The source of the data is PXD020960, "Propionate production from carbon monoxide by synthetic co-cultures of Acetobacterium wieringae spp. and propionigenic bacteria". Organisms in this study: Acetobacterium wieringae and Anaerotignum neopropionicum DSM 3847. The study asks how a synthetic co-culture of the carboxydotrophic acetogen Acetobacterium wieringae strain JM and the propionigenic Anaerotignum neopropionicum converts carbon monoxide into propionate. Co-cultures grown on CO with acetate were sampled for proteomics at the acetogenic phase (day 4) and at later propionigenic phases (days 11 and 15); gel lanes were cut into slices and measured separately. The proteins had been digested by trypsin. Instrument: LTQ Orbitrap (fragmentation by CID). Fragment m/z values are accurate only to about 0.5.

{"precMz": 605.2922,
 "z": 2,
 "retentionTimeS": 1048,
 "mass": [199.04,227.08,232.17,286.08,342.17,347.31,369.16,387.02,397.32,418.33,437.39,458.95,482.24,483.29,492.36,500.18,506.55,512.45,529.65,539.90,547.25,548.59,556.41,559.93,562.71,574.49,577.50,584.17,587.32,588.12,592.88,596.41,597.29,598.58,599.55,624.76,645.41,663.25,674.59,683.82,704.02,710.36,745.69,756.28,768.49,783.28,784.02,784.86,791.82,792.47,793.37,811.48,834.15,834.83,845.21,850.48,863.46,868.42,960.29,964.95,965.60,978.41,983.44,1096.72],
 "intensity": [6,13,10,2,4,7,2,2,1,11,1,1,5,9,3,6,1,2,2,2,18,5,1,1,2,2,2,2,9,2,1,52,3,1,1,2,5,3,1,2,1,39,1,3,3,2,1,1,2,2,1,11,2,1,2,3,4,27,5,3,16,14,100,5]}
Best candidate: ILDGTYEADGR (almost certain)
Mods: none; Elemental formula: C51H80N14O20; Calculated monoisotopic mass: 1208.5673 Da; Mass error: +2.1 ppm; Bonds covered: 8 of 10; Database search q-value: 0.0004; Residues the ladder does not order: G10-R11
What each peak is: 199.04 a2; 227.08 b2; 232.17 y2; 342.17 b3; 347.31 y3; 418.33 y4; 482.24 b5-H2O; 483.29 y9-H2O(2+) or b5-NH3; 492.36 y9(2+); 500.18 b5; 547.25 y5; 596.41 precursor-H2O(2+); 645.41 b6-H2O; 663.25 b6; 710.36 y6; 811.48 y7; 850.48 y8-H2O; 863.46 b8; 868.42 y8; 965.60 y9-H2O; 978.41 b9; 983.44 y9